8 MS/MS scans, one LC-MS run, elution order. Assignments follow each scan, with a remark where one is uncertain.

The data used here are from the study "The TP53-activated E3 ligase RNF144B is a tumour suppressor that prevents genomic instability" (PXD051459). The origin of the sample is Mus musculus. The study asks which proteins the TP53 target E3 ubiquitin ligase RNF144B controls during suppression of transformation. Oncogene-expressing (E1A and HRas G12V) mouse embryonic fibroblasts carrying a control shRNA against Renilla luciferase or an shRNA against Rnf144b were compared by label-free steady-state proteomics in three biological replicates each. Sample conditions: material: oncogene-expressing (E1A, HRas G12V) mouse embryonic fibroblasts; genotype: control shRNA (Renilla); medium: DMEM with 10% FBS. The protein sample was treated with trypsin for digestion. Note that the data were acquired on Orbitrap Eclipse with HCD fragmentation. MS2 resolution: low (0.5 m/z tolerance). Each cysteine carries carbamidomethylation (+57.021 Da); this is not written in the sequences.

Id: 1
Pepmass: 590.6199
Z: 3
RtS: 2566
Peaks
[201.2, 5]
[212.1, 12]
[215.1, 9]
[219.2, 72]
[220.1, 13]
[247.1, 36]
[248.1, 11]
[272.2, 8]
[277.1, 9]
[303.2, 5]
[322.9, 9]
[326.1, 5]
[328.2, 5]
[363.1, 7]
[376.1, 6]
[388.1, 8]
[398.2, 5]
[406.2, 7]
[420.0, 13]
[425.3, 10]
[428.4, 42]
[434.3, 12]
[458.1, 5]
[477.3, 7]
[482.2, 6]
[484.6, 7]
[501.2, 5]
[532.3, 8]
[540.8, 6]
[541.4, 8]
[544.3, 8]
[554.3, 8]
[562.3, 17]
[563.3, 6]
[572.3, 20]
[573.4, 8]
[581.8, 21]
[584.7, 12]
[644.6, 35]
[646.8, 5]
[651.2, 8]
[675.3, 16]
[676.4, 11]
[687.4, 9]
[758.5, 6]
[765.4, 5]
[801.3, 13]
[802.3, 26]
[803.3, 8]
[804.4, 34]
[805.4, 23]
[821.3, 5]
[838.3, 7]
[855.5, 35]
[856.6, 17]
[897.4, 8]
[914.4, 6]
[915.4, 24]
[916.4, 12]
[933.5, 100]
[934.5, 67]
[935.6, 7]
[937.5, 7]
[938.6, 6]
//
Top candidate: HSTVFDN[Deamidated]LPNPEDRK - strong, 95%
Mods: deamidation on N7; Precursor neutral mass: 1768.838 Da
Matched peaks: 303.2 is y2 | 322.9 is y5++ | 326.1 is b3 | 425.3 is b4 | 428.4 is y7++ | 544.3 is a5 | 554.3 is b5-H2O | 572.3 is b5 | 573.4 is b5 13C | 584.7 is prec-H2O+++ | 687.4 is b6 | 802.3 is b7 | 803.3 is b7 13C | 855.5 is y7 | 856.6 is y7 13C | 897.4 is b8-H2O | 915.4 is b8 | 916.4 is b8 13C

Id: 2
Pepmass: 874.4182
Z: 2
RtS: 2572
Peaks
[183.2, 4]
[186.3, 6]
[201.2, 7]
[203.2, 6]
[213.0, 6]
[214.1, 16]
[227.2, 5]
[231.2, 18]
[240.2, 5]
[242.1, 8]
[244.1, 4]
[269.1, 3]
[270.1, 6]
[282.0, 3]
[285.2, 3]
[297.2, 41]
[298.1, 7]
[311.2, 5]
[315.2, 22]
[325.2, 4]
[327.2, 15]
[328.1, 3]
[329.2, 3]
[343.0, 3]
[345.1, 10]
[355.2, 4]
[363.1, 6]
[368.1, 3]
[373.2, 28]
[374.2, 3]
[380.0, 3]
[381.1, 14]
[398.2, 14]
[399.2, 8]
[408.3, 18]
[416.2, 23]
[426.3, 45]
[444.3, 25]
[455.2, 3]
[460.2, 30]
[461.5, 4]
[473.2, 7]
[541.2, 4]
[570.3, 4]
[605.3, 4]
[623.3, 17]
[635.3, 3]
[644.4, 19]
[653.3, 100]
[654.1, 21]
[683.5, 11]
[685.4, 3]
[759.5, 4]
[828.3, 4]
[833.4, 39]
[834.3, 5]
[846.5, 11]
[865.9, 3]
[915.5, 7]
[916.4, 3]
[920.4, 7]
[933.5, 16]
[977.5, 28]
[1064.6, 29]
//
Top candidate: no confident match
Precursor neutral mass: 1746.822 Da

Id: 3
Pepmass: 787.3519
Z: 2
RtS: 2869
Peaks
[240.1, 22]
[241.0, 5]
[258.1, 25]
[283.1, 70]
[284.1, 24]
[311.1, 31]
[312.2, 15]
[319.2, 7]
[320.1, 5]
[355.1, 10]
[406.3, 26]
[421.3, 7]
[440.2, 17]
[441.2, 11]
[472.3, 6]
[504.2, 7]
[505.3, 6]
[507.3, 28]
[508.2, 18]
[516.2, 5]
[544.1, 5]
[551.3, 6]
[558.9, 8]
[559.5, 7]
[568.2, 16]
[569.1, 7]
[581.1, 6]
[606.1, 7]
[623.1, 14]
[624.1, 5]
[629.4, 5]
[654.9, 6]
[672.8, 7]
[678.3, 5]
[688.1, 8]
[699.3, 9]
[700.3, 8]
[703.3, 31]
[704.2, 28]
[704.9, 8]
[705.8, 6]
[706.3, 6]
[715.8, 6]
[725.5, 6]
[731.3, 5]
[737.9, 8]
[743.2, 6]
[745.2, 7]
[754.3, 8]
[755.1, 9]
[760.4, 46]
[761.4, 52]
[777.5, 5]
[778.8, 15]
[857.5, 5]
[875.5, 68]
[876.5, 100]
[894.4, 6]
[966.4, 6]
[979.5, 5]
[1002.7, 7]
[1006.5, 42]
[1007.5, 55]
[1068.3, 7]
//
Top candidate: FYEQMN[Deamidated]GPVTSGSR - strong, 90%
Mods: deamidation on N6; Precursor neutral mass: 1572.689 Da
Matched peaks: 283.1 is a2 | 311.1 is b2 | 319.2 is y3 | 406.3 is y4 | 440.2 is b3 | 507.3 is y5 | 551.3 is b4-NH3 | 568.2 is b4 | 569.1 is b4 13C | 699.3 is b5 | 703.3 is y7 | 704.9 is y13-H2O++ | 760.4 is y8 | 875.5 is y9 | 1006.5 is y10

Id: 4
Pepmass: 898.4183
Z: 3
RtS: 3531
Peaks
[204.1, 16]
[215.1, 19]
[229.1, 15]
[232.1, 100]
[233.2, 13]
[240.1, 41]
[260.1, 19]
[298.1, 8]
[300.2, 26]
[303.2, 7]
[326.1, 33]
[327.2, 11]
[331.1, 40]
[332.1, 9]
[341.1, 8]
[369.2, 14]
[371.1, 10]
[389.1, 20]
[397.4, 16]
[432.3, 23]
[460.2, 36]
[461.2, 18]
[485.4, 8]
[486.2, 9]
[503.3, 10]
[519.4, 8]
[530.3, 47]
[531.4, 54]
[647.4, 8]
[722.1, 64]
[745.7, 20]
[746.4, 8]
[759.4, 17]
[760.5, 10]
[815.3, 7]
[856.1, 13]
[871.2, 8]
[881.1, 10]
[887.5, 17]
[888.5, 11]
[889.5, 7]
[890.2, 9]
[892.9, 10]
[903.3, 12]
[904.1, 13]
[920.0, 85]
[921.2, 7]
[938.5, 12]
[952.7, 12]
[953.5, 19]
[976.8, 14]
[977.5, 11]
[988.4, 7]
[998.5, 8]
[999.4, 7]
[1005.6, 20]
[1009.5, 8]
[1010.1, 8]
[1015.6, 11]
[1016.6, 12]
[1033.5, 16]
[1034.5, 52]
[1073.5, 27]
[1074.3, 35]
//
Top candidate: ACVEAPGGNPICSLHDQGAGGN[Deamidated]GNVLK - very strong, 98%
Mods: deamidation on N22; Precursor neutral mass: 2692.233 Da
Matched peaks: 204.1 is a2 | 232.1 is b2 | 260.1 is y2 | 303.2 is a3 | 331.1 is b3 | 460.2 is b4 | 530.3 is y5 | 531.4 is b5 | 722.1 is y22+++ | 745.7 is y23+++ | 759.4 is y8 | 760.5 is y8 13C | 871.2 is y17++ | 887.5 is y10 | 888.5 is y10 13C | 904.1 is b17++ | 953.5 is b10 | 976.8 is y19++ | 998.5 is y11-NH3 | 1015.6 is y11 | 1033.5 is y21++

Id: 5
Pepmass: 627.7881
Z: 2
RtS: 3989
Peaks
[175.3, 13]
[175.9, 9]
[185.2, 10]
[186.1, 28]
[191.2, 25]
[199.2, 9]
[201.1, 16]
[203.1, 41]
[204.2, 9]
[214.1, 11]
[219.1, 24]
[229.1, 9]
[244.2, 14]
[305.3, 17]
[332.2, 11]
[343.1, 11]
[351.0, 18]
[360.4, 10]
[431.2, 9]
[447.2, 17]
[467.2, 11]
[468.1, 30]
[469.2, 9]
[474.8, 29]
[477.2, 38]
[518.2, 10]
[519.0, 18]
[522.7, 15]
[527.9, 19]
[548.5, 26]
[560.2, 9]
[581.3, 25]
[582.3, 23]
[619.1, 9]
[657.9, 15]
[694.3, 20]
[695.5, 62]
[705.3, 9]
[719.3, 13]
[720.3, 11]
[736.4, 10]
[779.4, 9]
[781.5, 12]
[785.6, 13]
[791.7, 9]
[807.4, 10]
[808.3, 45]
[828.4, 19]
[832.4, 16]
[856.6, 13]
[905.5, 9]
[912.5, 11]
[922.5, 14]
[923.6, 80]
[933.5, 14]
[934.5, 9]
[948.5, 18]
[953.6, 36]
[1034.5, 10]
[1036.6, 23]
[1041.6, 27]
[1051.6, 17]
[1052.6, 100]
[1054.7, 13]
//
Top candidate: SMIDLNN[Deamidated]FDGK - moderate, 65%
Precursor neutral mass: 1253.562 Da
Matched peaks: 186.1 is y2-H2O | 191.2 is a2 | 201.1 is b2-H2O | 219.1 is b2 | 332.2 is b3 | 447.2 is b4 | 519.0 is y9++ | 560.2 is b5 | 581.3 is y5 | 619.1 is prec-H2O++ | 695.5 is y6 | 808.3 is y7 | 905.5 is y8-H2O | 923.6 is y8 | 1034.5 is b9-NH3 | 1036.6 is y9 | 1051.6 is b9

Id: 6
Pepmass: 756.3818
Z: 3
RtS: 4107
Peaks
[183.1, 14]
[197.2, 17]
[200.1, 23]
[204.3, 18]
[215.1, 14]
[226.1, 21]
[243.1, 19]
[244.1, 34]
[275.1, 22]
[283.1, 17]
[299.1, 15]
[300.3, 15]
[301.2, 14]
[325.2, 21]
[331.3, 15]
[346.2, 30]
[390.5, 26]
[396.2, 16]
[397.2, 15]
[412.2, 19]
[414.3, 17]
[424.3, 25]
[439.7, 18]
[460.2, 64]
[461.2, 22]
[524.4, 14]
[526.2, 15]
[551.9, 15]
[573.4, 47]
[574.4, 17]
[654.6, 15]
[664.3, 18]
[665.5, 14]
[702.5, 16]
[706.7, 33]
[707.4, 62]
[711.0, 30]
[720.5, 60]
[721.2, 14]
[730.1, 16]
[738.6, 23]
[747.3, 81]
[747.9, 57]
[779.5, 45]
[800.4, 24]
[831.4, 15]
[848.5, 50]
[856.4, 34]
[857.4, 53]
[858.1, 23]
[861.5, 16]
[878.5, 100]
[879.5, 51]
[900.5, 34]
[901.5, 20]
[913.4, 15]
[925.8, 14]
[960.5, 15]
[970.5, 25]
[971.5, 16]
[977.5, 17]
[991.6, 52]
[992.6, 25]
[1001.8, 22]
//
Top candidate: none found
Precursor neutral mass: 2266.124 Da

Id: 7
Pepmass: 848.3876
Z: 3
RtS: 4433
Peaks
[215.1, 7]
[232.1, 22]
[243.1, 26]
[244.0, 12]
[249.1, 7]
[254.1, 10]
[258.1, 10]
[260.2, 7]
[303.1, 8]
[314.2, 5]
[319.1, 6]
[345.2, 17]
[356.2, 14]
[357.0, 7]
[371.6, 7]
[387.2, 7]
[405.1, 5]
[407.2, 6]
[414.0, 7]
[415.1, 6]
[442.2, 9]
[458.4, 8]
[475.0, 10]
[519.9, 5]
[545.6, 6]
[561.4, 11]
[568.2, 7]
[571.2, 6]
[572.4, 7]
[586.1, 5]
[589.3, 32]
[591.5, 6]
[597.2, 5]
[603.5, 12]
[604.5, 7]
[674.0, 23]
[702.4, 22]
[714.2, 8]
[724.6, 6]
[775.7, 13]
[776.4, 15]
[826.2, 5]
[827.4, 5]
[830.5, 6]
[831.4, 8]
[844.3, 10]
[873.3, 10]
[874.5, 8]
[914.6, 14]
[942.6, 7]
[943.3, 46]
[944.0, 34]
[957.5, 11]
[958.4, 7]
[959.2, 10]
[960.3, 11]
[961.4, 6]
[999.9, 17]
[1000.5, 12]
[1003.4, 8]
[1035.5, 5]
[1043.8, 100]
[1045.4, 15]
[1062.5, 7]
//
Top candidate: ACLISLGYDVEN[Deamidated]DRQGDAEFNR - weak, 40%; ACLISLGYDVENDRQGDAEFN[Deamidated]R - very weak, 35%
The fragments leave the site open.
Precursor neutral mass: 2542.141 Da
Matched peaks, taking the likeliest candidate: 232.1 is b2 | 345.2 is b3 | 458.4 is b4 | 775.7 is y13++ | 943.3 is y16++ | 999.9 is y17++ | 1043.8 is y18++ | 1045.4 is b19-H2O++

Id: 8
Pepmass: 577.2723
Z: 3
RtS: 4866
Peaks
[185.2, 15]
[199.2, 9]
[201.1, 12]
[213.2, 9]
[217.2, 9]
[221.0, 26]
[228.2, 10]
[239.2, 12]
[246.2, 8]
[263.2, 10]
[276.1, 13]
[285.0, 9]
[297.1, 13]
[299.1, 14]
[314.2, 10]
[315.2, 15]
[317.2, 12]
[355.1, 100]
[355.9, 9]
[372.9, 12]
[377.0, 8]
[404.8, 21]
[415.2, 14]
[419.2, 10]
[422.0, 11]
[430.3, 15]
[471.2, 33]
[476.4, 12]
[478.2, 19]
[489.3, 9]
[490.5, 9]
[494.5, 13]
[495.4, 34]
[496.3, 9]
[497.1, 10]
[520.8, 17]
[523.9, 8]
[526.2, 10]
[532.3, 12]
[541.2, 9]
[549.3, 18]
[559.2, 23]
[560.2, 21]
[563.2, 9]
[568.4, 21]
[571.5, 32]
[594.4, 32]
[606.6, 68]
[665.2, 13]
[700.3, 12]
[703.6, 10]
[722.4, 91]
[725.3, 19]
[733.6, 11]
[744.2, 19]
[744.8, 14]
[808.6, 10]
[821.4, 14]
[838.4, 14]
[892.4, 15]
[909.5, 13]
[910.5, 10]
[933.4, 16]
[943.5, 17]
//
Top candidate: LAYFN[Deamidated]DIAVGAVCCR - strong, 85%
Mods: deamidation on N5; Precursor neutral mass: 1728.795 Da
Matched peaks: 185.2 is b2 | 317.2 is y2-H2O | 495.4 is y3 or b4 | 571.5 is prec-H2O+++ | 594.4 is y4 | 665.2 is y5 | 722.4 is y6 | 725.3 is b6 | 821.4 is y7 | 838.4 is b7 | 892.4 is y8 | 909.5 is b8